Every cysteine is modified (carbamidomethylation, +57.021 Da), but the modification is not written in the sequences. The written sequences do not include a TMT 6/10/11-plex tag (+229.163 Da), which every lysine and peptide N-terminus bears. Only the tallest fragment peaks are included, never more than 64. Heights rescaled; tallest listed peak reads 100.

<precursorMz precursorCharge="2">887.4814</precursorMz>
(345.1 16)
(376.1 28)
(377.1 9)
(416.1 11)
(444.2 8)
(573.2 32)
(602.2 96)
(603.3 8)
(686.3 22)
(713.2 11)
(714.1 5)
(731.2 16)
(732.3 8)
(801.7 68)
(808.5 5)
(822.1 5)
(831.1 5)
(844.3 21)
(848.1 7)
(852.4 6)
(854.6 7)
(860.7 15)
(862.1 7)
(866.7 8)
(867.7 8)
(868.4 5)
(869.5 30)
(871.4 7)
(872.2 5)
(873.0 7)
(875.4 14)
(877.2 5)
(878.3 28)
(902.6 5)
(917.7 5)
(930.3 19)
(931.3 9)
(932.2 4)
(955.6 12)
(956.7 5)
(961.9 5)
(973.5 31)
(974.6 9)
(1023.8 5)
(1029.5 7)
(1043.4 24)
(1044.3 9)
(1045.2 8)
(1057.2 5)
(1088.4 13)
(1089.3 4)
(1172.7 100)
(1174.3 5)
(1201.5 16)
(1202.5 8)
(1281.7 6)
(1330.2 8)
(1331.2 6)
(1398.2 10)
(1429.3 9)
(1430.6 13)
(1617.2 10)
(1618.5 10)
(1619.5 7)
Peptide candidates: {"DVELN[Deamidated]ELEPEK": "near certain"}
Mods: deamidation on N5
Chemical formula: C72[13C]8H130N14[15N]2O28
Mass error: +1.9 ppm
Bond coverage: 9 of 10
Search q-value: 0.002
Protein: Amino acid transporter heavy chain SLC3A2 (Slc3a2, P10852)
Precursor neutral mass: 1772.948 Da
Residues the ladder does not order: P9-E10
Ions assigned: b_8 1172.7; y_3 602.2; b_3 573.2; y_6 973.5; y_1 376.1; parent-H2O++ 878.3; b_7 1043.4; b_4 686.3; y_5 844.3; b_6 930.3; y_8 1201.5; y_4 731.2; b_1 345.1; y_7 1088.4; y_4-H2O 713.2; a_2 416.1; b_6 isotope 931.3; y_6 isotope 974.6; b_7 isotope 1044.3; y_1 isotope 377.1; y_8 isotope 1202.5; y_4 isotope 732.3; y_3 isotope 603.3; b_2 444.2; y_4-H2O isotope 714.1; y_7 isotope 1089.3

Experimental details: The study's record names Homo sapiens and Mus musculus. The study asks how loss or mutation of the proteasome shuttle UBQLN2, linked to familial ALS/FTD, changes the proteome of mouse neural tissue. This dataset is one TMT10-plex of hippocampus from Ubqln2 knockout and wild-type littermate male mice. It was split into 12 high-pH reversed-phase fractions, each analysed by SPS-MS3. Experimental condition: material: hippocampus; tmt channels: Ubqln2 knockout and wild type littermates mixed; method: TMT10-plex SPS-MS3, Orbitrap Fusion; fraction: 4. Protein digestion was performed with trypsin. How were the ions fragmented? By CID. Fragment tolerance: 0.5 m/z.